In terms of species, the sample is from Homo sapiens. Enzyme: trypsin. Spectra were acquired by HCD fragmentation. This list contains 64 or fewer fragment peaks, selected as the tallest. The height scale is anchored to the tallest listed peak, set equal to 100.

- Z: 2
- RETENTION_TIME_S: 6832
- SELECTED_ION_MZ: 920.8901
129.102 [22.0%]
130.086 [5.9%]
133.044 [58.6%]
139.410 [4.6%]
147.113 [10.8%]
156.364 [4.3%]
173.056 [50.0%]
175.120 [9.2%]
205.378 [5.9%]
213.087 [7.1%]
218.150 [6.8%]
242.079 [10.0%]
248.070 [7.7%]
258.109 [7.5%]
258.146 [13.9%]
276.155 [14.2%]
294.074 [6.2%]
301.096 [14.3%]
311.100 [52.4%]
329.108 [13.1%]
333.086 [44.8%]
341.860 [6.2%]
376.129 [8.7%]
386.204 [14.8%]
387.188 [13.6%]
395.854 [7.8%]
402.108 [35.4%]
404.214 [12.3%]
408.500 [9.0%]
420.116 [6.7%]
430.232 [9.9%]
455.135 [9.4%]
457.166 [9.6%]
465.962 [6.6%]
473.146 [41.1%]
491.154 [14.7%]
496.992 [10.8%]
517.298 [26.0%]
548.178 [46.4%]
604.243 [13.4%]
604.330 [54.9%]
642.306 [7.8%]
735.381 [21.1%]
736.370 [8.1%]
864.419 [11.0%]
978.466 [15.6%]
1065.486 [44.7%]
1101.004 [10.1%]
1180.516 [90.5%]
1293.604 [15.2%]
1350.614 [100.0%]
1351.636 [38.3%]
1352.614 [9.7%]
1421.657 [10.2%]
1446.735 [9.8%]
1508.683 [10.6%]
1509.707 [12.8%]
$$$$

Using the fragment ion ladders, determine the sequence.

Given a precursor m/z of 920.8901 and a charge of 2+, the neutral mass equals 1839.766 Da.

Starting from water plus a proton (19.018), the y series reads from the C-terminus:
y1 147.113: +128.095 = K
y2 276.155: +129.042 = E
y3 404.214: +128.059 = Q
y4 517.298: +113.084 = L/I
y5 604.330: +87.032 = S
y6 735.381: +131.051 = M
y7 864.419: +129.038 = E
y8 978.466: +114.047 = N
y9 1065.486: +87.020 = S
y10 1180.516: +115.030 = D
y11 1293.604: +113.088 = L/I
y12 1350.614: +57.010 = G
y13 1421.657: +71.043 = A
y14 1508.683: +87.026 = S
MH+ exceeds the last y ion by 332.09, corresponding to an unread stretch

b series from the N-terminal end, starting value H+ (1.007):
b 173.056: +172.049 = a gap, perhaps D + G
b 333.086: +160.030 = C(+57.02)
b 420.116: +87.030 = S
b 491.154: +71.038 = A
b 548.178: +57.024 = G

These steps get as far as <172.049>C(+57.02)SAGLDSNEMSLQEK, leaving the gaps open. Each L may be isoleucine.

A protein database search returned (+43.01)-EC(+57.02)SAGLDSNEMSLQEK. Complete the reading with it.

(+43.01)-E accounts for the 172.049 gap (calc. 172.048).
The whole peptide comes to 1839.761 Da, against 1839.766 measured.

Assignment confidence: near certain, 99%
Ions assigned: 1350.614 y12, 1180.516 y10, 133.044 Imm-C(cam), 604.330 y5, 173.056 b1, 548.178 b5, 333.086 b2, 1065.486 y9, 473.146 b4-H2O, 402.108 b3-H2O, 517.298 y4, 129.102 y1-H2O, 735.381 y6, 978.466 y8, 1293.604 y11, 386.204 y3-H2O, 491.154 b4, 276.155 y2, 258.146 y2-H2O, 387.188 y3-NH3, 404.214 y3, 864.419 y7, 147.113 y1, 1508.683 y14, 1421.657 y13, 376.129 internal C(+57.02)SAG, 248.070 internal C(+57.02)S, 258.109 internal QE, 420.116 b3, 130.086 y1-NH3